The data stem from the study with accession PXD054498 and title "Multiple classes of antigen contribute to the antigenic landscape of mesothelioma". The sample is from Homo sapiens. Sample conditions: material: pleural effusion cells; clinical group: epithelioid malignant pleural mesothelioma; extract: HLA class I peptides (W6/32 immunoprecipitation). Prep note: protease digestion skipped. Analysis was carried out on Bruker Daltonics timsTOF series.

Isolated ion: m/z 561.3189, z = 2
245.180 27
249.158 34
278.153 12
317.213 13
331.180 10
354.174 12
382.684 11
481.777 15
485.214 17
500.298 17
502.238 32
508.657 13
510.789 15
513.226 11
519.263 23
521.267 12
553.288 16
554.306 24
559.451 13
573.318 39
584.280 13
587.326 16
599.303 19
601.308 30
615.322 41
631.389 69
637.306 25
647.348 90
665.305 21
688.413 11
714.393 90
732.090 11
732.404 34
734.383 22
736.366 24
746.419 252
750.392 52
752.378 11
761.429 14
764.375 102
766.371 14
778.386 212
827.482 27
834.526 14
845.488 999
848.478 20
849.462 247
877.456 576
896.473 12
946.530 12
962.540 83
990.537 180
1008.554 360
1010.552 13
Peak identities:
* 845.49 = y7
* 877.46 = b7
* 1008.55 = y8
* 746.42 = y6
* 849.46 = a7
* 778.39 = b6
* 990.54 = b8
* 647.35 = b5
* 962.54 = a8
* 631.39 = y5
* 750.39 = a6
* 249.16 = a2
* 502.24 = internal VDRM
* 827.48 = y7-H2O
* 500.30 = internal RMVL
Candidates, best first:
1. LYVDRMVLL - 99%
Theoretical neutral mass: 1120.6315 Da | Order taken from the database: none